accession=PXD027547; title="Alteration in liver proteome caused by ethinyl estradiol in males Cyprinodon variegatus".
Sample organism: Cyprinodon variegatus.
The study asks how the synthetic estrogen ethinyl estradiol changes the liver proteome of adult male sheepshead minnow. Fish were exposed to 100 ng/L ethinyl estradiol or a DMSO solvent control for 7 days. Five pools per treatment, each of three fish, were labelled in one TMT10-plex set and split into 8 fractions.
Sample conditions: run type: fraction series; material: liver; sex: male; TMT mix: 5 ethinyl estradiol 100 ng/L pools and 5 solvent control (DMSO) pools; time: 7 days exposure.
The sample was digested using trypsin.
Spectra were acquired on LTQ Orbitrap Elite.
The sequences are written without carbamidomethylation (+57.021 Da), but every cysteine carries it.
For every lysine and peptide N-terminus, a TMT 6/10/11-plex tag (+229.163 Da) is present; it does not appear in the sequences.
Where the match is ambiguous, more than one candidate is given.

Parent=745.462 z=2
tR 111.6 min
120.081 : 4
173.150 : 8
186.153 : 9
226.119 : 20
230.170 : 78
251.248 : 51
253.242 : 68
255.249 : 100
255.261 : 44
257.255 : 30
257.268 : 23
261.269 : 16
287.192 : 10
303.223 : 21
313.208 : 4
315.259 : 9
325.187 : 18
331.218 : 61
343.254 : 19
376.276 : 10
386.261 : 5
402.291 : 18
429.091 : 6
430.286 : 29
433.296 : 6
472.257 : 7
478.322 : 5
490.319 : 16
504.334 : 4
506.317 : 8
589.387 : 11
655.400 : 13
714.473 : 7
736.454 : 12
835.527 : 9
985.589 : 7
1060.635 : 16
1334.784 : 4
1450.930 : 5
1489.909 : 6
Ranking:
#1 TVPQVFVNK 0.99
Modified residues: only the fixed ones
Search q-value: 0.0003
From protein: thioredoxin-disulfide reductase (NADPH) (A0A3Q2C8C1)
Position in protein: 77-85
Neutral mass: 1488.909 Da
Marked peaks:
m/z 230.17: cleaved tag
m/z 331.22: b1+
m/z 430.29: b2+
m/z 303.22: a1+
m/z 402.29: a2+
m/z 325.19: internal VPQ
m/z 490.32: y2+
m/z 1060.64: y7+
m/z 655.40: b4+
m/z 736.45: y4+
m/z 589.39: y3+
m/z 376.28: y1+
m/z 835.53: y5+
m/z 472.26: internal PQVF
m/z 1489.91: precursor+
m/z 120.08: imm. F